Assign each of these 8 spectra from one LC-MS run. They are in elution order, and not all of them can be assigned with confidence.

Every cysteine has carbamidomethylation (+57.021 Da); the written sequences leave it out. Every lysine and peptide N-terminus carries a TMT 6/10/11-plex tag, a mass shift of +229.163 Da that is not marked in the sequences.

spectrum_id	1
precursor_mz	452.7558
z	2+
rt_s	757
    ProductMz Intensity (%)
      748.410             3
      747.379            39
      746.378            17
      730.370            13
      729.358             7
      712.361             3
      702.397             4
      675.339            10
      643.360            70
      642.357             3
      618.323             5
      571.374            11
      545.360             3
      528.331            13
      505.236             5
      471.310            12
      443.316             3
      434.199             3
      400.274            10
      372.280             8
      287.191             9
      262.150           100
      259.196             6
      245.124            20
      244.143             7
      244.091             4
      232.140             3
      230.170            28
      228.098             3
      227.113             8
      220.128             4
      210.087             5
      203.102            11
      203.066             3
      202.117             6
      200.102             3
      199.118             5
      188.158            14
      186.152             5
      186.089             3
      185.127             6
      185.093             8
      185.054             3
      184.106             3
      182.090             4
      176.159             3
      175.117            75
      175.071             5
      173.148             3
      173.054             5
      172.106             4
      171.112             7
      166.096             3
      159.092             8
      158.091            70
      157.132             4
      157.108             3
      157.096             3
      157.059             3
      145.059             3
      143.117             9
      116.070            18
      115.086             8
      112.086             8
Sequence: GLAGDSR
Match confidence: likely
Not ruled out: -
Assigned peaks: imm R-17 at 112.086, GD-28 internal at 145.059, y1-18 at 157.108, LA-28 internal at 157.132, y1-17 at 158.091, GD internal at 173.054, DS-28 internal at 175.071, y1 at 175.117, DS-18 internal at 185.054, LA internal at 185.127, DS internal at 203.066, tag ion at 230.170, AGD internal at 244.091, y2-18 at 244.143, y2-17 at 245.124, a1 at 259.196, y2 at 262.150, b1 at 287.191, a2 at 372.280, b2 at 400.274, y4 at 434.199, a3 at 443.316, b3 at 471.310, y5 at 505.236, b4 at 528.331, y6 at 618.323, b5 at 643.360

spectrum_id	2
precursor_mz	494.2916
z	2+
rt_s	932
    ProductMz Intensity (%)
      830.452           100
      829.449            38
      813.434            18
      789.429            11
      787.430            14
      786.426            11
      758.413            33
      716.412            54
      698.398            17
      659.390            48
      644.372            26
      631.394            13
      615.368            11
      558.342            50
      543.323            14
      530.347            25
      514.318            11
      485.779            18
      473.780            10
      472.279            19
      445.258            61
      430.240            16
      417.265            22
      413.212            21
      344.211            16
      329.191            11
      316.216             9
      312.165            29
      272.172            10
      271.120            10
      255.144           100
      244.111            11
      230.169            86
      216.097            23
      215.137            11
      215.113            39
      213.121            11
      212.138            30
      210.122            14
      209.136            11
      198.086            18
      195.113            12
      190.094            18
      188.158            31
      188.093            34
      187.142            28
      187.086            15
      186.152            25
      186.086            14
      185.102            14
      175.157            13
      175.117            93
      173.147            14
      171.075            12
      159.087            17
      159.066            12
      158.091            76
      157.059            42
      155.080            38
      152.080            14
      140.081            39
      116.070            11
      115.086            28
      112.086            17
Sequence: NTLTGPR
Match confidence: probable
Not ruled out: -
Calculated monoisotopic mass: 986.5712 Da | Matched intensity: 53% | Stretches of unproven order: none
Assigned peaks: imm R-17 at 112.086, GP internal at 155.080, y1-17 at 158.091, y1 at 175.117, TL-28 internal at 187.142, TL internal at 215.137, tag ion at 230.169, y2-17 at 255.144, y2 at 272.172, y3-17 at 312.165, a1 at 316.216, y3 at 329.191, b1 at 344.211, y4-17 at 413.212, a2 at 417.265, y4 at 430.240, b2 at 445.258, p-17^2 at 485.779, a3 at 530.347, y5 at 543.323, b3 at 558.342, a4 at 631.394, y6 at 644.372, b4 at 659.390, b5-18 at 698.398, b5 at 716.412

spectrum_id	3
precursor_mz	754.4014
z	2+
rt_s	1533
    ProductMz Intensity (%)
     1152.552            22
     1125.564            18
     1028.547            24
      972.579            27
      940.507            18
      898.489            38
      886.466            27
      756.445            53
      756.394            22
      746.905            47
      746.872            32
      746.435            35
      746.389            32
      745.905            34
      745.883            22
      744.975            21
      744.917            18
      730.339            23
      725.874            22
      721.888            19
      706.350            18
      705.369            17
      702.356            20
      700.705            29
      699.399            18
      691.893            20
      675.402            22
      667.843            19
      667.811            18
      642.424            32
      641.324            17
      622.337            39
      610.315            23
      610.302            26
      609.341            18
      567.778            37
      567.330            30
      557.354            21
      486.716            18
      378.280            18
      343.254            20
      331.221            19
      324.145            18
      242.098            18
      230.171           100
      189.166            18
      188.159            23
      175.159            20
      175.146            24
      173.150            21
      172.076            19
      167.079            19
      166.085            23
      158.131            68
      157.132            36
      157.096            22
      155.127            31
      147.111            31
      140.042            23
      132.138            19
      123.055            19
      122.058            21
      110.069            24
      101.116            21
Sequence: unknown

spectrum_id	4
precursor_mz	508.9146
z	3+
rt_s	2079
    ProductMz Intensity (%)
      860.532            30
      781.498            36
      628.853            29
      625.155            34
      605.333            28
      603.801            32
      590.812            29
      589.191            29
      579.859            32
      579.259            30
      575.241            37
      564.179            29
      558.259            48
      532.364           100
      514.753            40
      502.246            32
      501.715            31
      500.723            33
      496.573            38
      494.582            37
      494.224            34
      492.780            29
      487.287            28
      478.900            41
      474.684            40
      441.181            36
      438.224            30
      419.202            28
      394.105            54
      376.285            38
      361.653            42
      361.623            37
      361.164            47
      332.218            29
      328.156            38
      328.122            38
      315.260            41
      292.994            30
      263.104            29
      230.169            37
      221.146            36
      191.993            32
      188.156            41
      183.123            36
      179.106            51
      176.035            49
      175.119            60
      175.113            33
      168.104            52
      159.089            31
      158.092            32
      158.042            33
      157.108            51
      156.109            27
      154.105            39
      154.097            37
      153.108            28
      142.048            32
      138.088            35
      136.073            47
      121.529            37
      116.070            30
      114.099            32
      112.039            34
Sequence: no peptide assigned

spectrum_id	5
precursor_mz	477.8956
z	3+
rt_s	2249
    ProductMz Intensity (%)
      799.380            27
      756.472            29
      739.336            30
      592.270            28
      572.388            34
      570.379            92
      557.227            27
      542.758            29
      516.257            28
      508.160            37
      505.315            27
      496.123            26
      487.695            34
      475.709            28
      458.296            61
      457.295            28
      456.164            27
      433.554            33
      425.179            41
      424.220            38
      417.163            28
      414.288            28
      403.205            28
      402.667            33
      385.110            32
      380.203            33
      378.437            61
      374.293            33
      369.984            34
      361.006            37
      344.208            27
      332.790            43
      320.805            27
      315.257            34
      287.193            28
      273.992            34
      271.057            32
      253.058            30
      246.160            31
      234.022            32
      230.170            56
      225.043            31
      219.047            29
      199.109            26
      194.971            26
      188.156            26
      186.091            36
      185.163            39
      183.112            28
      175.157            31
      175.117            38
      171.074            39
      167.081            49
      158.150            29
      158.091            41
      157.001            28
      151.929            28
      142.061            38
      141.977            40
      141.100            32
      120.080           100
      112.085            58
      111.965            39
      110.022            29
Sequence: unknown

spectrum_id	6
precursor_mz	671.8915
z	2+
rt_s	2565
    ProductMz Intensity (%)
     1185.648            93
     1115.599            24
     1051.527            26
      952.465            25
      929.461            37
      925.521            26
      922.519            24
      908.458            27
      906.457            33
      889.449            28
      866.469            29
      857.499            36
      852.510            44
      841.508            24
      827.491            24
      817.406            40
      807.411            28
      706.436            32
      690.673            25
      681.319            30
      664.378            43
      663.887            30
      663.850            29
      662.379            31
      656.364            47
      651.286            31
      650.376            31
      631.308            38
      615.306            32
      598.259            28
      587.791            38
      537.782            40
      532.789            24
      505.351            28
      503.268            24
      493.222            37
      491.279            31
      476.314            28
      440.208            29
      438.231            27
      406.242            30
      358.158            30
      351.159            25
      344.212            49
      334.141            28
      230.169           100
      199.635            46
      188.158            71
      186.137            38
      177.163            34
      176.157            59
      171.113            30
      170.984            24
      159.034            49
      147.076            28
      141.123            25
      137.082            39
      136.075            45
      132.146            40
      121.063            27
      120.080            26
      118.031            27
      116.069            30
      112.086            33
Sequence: no confident match

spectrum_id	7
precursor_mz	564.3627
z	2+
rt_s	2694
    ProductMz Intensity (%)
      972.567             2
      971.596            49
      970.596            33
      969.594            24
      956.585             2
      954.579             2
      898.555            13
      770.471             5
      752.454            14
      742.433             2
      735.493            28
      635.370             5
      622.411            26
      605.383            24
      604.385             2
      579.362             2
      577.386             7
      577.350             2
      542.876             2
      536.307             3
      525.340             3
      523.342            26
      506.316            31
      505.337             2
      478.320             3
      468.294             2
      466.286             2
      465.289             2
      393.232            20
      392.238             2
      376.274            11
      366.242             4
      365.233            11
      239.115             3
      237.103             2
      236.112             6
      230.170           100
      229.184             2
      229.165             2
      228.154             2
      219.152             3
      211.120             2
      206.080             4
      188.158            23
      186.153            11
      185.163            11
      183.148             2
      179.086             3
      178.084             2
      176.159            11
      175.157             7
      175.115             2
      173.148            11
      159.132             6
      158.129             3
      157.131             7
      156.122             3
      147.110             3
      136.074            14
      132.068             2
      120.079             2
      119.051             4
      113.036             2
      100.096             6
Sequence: not identified

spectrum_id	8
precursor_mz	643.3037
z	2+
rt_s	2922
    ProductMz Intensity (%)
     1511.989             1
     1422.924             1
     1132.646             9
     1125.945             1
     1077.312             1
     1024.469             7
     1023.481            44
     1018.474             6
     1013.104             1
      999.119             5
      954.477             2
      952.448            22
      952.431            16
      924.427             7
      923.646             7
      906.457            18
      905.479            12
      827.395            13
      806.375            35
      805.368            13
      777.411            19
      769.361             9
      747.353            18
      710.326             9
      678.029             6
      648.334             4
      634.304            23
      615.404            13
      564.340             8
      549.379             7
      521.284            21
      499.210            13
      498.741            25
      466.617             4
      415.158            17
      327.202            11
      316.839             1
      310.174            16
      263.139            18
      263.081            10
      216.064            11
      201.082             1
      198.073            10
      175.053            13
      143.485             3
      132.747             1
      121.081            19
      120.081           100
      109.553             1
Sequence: unknown

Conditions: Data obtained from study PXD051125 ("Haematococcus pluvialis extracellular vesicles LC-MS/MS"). The study profiles the proteins of extracellular vesicles isolated from the culture medium of the microalga Haematococcus pluvialis at three growth stages (green vegetative motile, green nonmotile, red nonmotile cyst), grown under high light and sodium acetate stress. Two biological replicates per stage were TMT-labelled, pooled, and fractionated by HPLC before LC-MS/MS. Recorded for this sample: organism: Haematococcus pluvialis; material: extracellular vesicles from culture medium; treatment: high light (350 µmol/m2/s) and sodium acetate (45 mM) stress; extract: exosome protein extraction kit, tryptic peptides; method: TMT labelling, HPLC fractionation, LC-MS/MS. The enzyme used for digestion was trypsin.